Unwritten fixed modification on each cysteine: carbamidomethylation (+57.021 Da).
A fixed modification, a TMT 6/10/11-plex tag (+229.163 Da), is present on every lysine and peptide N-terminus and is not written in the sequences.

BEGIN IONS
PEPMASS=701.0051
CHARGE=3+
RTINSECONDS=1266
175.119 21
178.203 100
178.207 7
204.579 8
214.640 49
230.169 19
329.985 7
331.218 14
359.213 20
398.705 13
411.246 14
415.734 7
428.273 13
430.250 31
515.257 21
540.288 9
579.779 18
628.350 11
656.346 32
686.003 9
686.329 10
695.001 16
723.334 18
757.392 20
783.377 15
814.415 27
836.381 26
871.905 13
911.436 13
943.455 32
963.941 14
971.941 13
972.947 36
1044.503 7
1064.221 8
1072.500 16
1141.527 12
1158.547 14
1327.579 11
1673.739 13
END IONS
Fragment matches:
214.640: y_3^2+
943.455: b_7
656.346: b_4
430.250: b_2
814.415: b_6
836.381: y_14^2+
175.119: y_1
515.257: y_8^2+
359.213: b_1
757.392: b_5
230.169: intact tag
579.779: y_9^2+
723.334: y_12^2+
695.001: p-H2O^3+
1072.500: b_8
783.377: y_6-NH3
963.941: b_15^2+
1158.547: y_9
331.218: y_2
411.246: y_3-NH3
871.905: y_15^2+
1673.739: b_13
911.436: y_7-NH3
428.273: y_3
1141.527: y_9-NH3
628.350: a_4
1327.579: y_11-NH3
540.288: y_4-NH3
1044.503: a_8
Sequence: EAPETGEETQNEEPRR
Estimated confidence: 0.99
Formula: C82[13C]4H138N25[15N]O35 | Monoisotopic mass: 2099.9922 Da | Precursor mass error: +0.6 ppm | Explained intensity: 71% | Bonds covered: 10 of 15 | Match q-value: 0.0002 | Taxon: Mus musculus | Observed mass: 2099.993 Da

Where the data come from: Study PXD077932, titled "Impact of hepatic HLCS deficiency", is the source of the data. The sample analysed here came from Mus musculus. Experimental condition: run type: fraction series; material: liver; genotype: Hlcs floxed; time: 24 h fasted; tmt mix: eGFP-injected control and iCre-injected Hlcs liver knockout; fraction: 6. Proteins were cut into peptides with trypsin. The instrument was Orbitrap Fusion Lumos, and the fragmentation method was HCD.